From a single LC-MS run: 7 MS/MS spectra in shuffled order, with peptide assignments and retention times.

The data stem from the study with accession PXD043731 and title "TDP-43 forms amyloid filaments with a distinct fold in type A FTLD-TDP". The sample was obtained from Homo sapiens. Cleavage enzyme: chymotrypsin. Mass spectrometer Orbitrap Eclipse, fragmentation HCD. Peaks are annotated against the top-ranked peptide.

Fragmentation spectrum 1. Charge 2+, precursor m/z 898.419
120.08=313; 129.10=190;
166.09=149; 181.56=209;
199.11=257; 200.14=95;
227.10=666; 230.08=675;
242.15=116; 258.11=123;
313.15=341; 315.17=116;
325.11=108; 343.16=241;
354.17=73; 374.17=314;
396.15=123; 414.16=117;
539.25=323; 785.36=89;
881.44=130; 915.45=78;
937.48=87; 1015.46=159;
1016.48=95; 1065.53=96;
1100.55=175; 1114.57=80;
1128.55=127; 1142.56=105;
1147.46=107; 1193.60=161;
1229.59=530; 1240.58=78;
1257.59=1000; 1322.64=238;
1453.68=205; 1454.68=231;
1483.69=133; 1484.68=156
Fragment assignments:
166.09 → y1
313.15 → y2
539.25 → y4
937.48 → y7
1065.53 → y8
1193.60 → y9
1322.64 → y10
1453.68 → y11
230.08 → b2
343.16 → b3
1015.46 → b8
1128.55 → b9
1257.59 → b10
1483.69 → b12
315.17 → a3
1100.55 → a9
1229.59 → a10
199.11 → EP-CO internal
227.10 → EP internal
258.11 → EQ internal
374.17 → IME internal
120.08 → Imm-F
1454.68 → y11 13C
1484.68 → b12 13C
Best candidate: DNIMEQQRLEPEFF
Probability: 99%
Elution time: 99.8 minutes

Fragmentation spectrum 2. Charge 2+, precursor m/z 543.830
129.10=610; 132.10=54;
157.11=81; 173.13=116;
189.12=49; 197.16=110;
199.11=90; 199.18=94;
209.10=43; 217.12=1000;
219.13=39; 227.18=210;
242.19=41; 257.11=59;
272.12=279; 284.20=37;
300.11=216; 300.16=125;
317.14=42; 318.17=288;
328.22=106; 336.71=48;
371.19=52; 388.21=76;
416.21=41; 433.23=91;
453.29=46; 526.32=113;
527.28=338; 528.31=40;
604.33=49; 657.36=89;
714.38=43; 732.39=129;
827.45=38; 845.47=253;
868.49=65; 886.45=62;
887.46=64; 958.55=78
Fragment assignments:
132.10 → y1
189.12 → y2
318.17 → y3
604.33 → y6
732.39 → y8
845.47 → y9
958.55 → y10
242.19 → b2
300.16 → y3-H2O
657.36 → y7-H2O
714.38 → y8-H2O
827.45 → y9-H2O
284.20 → ILG internal
416.21 → KSAE internal
Best candidate: KILGAKSAEGL
Probability: 99%
Elution time: 30.6 minutes

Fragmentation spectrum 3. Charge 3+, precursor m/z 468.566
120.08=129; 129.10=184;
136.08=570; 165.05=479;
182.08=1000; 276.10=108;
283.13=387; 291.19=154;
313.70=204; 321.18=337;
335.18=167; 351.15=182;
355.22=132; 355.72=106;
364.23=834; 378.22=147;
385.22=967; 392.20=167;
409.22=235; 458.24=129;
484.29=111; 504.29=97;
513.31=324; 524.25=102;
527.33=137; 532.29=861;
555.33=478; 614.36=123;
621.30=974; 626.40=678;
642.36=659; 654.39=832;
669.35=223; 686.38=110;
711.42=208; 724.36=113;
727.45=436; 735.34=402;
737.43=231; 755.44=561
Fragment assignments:
182.08 → y1
409.22 → y3
524.25 → y4
621.30 → y5
735.34 → y6
385.22 → b3
532.29 → b4
669.35 → b5
335.18 → b5++
392.20 → b6++
504.29 → a4
120.08 → Imm-F
136.08 → Imm-Y
Best candidate: RIDFHNPDRAY
Probability: 99%
Elution time: 33.3 minutes

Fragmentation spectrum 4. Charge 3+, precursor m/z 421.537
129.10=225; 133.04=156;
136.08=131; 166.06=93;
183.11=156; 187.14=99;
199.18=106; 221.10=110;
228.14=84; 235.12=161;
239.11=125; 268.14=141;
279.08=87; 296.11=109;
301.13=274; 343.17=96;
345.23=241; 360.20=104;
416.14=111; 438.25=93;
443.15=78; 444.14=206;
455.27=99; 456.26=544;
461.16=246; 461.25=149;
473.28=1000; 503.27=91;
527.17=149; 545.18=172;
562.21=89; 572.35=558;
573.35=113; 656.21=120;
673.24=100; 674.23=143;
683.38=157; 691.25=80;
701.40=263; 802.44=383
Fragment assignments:
345.23 → y3
473.28 → y4
572.35 → y5
701.40 → y6
802.44 → y7
461.16 → b3
562.21 → b4
691.25 → b5
455.27 → y4-H2O
456.26 → y4-NH3
683.38 → y6-H2O
461.25 → y8-H2O++
443.15 → b3-H2O
673.24 → b5-H2O
133.04 → a1
296.11 → a2
221.10 → HT-H2O internal
228.14 → VQ internal
239.11 → HT internal
301.13 → YH internal
136.08 → Imm-Y
Best candidate: C(+57.02)YHTEVQRGL
Probability: 99%
Elution time: 25.0 minutes

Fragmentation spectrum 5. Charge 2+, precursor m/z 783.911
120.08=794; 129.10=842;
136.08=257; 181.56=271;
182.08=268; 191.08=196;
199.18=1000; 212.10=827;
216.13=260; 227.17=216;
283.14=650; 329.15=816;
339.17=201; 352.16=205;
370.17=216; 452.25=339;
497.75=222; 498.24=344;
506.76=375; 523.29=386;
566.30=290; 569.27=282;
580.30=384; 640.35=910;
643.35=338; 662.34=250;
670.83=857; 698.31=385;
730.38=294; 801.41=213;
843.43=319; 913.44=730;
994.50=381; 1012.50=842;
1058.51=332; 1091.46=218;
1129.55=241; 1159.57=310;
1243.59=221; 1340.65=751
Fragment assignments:
182.08 → y1
329.15 → y2
643.35 → y5
843.43 → y7
1058.51 → y9
1129.55 → y10
1243.59 → y11
1340.65 → y12
670.83 → y12++
227.17 → b2
199.18 → a2
283.14 → PNA internal
370.17 → PNAS internal
569.27 → PNASQA internal
120.08 → Imm-F
136.08 → Imm-Y
Best candidate: LIPNASQAESKVFY
Probability: 99%
Elution time: 71.7 minutes

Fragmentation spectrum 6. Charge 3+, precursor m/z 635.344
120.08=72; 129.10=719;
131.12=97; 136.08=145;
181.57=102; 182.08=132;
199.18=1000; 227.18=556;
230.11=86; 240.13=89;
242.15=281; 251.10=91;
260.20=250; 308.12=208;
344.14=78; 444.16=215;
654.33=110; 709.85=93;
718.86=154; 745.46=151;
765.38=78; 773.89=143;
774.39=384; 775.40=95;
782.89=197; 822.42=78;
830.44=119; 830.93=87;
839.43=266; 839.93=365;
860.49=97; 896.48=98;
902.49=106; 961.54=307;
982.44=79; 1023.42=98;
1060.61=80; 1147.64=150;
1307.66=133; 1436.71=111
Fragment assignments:
260.20 → y2
745.46 → y6
860.49 → y7
961.54 → y8
1060.61 → y9
1147.64 → y10
1307.66 → y11
654.33 → y11++
1436.71 → y12
718.86 → y12++
782.89 → y13++
839.43 → y14++
227.18 → b2
709.85 → y12-H2O++
773.89 → y13-H2O++
774.39 → y13-NH3++
830.44 → y14-H2O++
830.93 → y14-NH3++
199.18 → a2
230.11 → QT internal
242.15 → LQ internal
839.93 → y14++ 13C
Best candidate: LLLQEC(+57.02)SVTDKQTQKL
Probability: 99%
Elution time: 55.5 minutes

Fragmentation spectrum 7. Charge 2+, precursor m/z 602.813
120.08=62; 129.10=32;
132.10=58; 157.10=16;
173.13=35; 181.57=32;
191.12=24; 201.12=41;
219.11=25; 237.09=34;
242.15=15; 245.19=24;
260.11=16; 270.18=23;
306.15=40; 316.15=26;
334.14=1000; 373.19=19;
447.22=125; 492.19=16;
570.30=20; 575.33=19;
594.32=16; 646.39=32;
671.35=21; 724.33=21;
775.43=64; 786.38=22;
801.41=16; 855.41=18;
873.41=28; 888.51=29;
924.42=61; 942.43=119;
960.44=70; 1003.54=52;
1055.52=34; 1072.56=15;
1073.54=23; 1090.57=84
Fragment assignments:
132.10 → y1
245.19 → y2
219.11 → b2
570.30 → b5
671.35 → b6
786.38 → b7
873.41 → b8
960.44 → b9
942.43 → b9-H2O
1055.52 → b10-H2O
191.12 → a2
120.08 → Imm-F
Best candidate: FATIHTDSSLL
Probability: 99%
Elution time: 73.7 minutes